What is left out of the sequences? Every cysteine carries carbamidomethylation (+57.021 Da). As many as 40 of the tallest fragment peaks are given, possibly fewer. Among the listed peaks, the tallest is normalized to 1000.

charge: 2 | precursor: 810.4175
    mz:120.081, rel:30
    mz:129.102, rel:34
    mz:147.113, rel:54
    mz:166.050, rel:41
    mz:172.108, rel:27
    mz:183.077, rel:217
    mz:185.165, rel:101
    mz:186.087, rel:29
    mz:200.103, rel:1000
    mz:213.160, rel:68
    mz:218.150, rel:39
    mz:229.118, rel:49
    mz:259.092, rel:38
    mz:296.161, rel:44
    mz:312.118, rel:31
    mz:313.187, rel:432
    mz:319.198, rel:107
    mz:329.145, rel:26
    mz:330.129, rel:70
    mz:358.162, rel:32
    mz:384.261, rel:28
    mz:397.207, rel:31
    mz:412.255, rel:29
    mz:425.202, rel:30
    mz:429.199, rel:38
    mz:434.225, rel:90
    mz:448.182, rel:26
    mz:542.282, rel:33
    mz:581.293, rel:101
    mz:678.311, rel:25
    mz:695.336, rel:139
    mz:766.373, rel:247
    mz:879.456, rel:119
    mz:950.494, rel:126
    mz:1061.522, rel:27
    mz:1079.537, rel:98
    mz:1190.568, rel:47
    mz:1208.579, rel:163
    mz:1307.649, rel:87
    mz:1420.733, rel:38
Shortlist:
#1 AQLVEEAIANFDTAK - very strong, 99%
Mods: none; Error: +0.1 ppm; Explained intensity: 96%; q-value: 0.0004; Observed mass: 1618.820 Da
Ion assignments:
    mz:120.081, rel:30, annotation:imm F
    mz:129.102, rel:34, annotation:y1-H2O
    mz:147.113, rel:54, annotation:y1
    mz:166.050, rel:41, annotation:?
    mz:172.108, rel:27, annotation:a2
    mz:183.077, rel:217, annotation:b2-NH3
    mz:185.165, rel:101, annotation:LV-CO internal
    mz:186.087, rel:29, annotation:AN internal
    mz:200.103, rel:1000, annotation:b2
    mz:213.160, rel:68, annotation:LV internal
    mz:218.150, rel:39, annotation:y2
    mz:229.118, rel:49, annotation:VE internal
    mz:259.092, rel:38, annotation:EE internal
    mz:296.161, rel:44, annotation:b3-NH3
    mz:312.118, rel:31, annotation:EEA-H2O internal
    mz:313.187, rel:432, annotation:b3
    mz:319.198, rel:107, annotation:y3
    mz:329.145, rel:26, annotation:?
    mz:330.129, rel:70, annotation:EEA internal
    mz:358.162, rel:32, annotation:VEE internal
    mz:384.261, rel:28, annotation:a4
    mz:397.207, rel:31, annotation:?
    mz:412.255, rel:29, annotation:b4
    mz:425.202, rel:30, annotation:?
    mz:429.199, rel:38, annotation:VEEA internal
    mz:434.225, rel:90, annotation:y4
    mz:448.182, rel:26, annotation:ANFD internal
    mz:542.282, rel:33, annotation:?
    mz:581.293, rel:101, annotation:y5
    mz:678.311, rel:25, annotation:y6-NH3
    mz:695.336, rel:139, annotation:y6
    mz:766.373, rel:247, annotation:y7
    mz:879.456, rel:119, annotation:y8
    mz:950.494, rel:126, annotation:y9
    mz:1061.522, rel:27, annotation:y10-H2O
    mz:1079.537, rel:98, annotation:y10
    mz:1190.568, rel:47, annotation:y11-H2O
    mz:1208.579, rel:163, annotation:y11
    mz:1307.649, rel:87, annotation:y12
    mz:1420.733, rel:38, annotation:y13

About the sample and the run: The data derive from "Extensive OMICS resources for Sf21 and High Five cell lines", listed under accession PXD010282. Species in the dataset: Spodoptera frugiperda and Trichoplusia ni. Experimental condition: strain: Sf21; material: cells; extract: tryptic peptides, high pH reversed-phase prefractionated; method: MaxQuant Andromeda peak list, HCD FTMS. Proteins were cut into peptides with trypsin. Processing: isotope clusters collapsed and converted to charge 1; other peaks left as measured.